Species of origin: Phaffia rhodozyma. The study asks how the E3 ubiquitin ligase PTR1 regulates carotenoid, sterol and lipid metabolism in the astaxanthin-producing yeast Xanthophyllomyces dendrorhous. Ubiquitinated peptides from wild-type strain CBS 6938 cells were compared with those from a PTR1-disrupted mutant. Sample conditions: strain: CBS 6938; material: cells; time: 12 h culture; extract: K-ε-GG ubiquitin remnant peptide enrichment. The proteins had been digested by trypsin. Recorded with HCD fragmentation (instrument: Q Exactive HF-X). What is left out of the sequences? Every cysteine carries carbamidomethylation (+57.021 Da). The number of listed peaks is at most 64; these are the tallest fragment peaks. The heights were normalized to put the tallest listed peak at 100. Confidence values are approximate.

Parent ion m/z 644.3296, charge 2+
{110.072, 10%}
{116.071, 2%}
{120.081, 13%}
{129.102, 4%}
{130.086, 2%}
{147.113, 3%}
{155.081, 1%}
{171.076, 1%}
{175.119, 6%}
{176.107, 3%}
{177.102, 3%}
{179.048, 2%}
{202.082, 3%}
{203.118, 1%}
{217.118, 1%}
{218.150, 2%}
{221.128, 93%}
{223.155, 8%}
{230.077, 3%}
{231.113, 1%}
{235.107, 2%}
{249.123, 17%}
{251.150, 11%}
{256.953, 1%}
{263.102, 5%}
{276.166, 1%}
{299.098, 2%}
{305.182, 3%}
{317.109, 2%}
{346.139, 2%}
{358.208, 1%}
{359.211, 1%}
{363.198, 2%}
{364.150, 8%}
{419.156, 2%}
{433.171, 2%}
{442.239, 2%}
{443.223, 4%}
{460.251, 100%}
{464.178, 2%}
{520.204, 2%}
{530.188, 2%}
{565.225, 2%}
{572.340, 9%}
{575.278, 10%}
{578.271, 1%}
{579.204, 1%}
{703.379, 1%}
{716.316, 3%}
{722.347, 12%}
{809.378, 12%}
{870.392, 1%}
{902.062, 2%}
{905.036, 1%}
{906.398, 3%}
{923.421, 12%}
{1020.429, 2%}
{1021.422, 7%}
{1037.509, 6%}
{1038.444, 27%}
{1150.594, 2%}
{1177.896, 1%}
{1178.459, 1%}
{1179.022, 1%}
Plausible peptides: {"HLGNYMPGLSAK": 0.90}
PTMs: none
Chemical formula: C57H90N16O16S
Calculated monoisotopic mass: 1286.6441 Da
Mass error: +0.4 ppm
Intensity explained: 14%
Cleavages seen: 8 of 11
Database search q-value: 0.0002
Species: Phaffia rhodozyma
Measured neutral mass: 1286.645 Da
Residues the ladder does not order: G3-Y5, P7-G8
Identified fragments:
{110.072, 10%} [imm H]
{116.071, 2%} [unassigned]
{120.081, 13%} [unassigned]
{129.102, 4%} [y1-H2O]
{130.086, 2%} [y1-NH3]
{147.113, 3%} [y1]
{155.081, 1%} [unassigned]
{171.076, 1%} [unassigned]
{175.119, 6%} [unassigned]
{176.107, 3%} [unassigned]
{177.102, 3%} [unassigned]
{179.048, 2%} [unassigned]
{202.082, 3%} [unassigned]
{203.118, 1%} [unassigned]
{217.118, 1%} [unassigned]
{218.150, 2%} [y2]
{221.128, 93%} [unassigned]
{223.155, 8%} [a2]
{230.077, 3%} [unassigned]
{231.113, 1%} [unassigned]
{235.107, 2%} [unassigned]
{249.123, 17%} [unassigned]
{251.150, 11%} [b2]
{256.953, 1%} [unassigned]
{263.102, 5%} [unassigned]
{276.166, 1%} [unassigned]
{299.098, 2%} [unassigned]
{305.182, 3%} [y3]
{317.109, 2%} [unassigned]
{346.139, 2%} [unassigned]
{358.208, 1%} [unassigned]
{359.211, 1%} [unassigned]
{363.198, 2%} [unassigned]
{364.150, 8%} [unassigned]
{419.156, 2%} [unassigned]
{433.171, 2%} [unassigned]
{442.239, 2%} [unassigned]
{443.223, 4%} [unassigned]
{460.251, 100%} [unassigned]
{464.178, 2%} [unassigned]
{520.204, 2%} [unassigned]
{530.188, 2%} [unassigned]
{565.225, 2%} [unassigned]
{572.340, 9%} [y6]
{575.278, 10%} [unassigned]
{578.271, 1%} [unassigned]
{579.204, 1%} [unassigned]
{703.379, 1%} [y7]
{716.316, 3%} [b6]
{722.347, 12%} [unassigned]
{809.378, 12%} [unassigned]
{870.392, 1%} [b8]
{902.062, 2%} [unassigned]
{905.036, 1%} [unassigned]
{906.398, 3%} [unassigned]
{923.421, 12%} [unassigned]
{1020.429, 2%} [unassigned]
{1021.422, 7%} [unassigned]
{1037.509, 6%} [y10]
{1038.444, 27%} [unassigned]
{1150.594, 2%} [y11]
{1177.896, 1%} [unassigned]
{1178.459, 1%} [unassigned]
{1179.022, 1%} [unassigned]
Probably mixed in: TFDNSFDPSTR, 2+, precursor 643.79. Ions: y1 = 175.12, b2 = 249.12, y2 = 276.17, y3 = 363.20, b3 = 364.15, y4 = 460.25, b5 = 565.23, y5 = 575.28, y6 = 722.35, y7 = 809.38, y8 = 923.42, y9 = 1038.44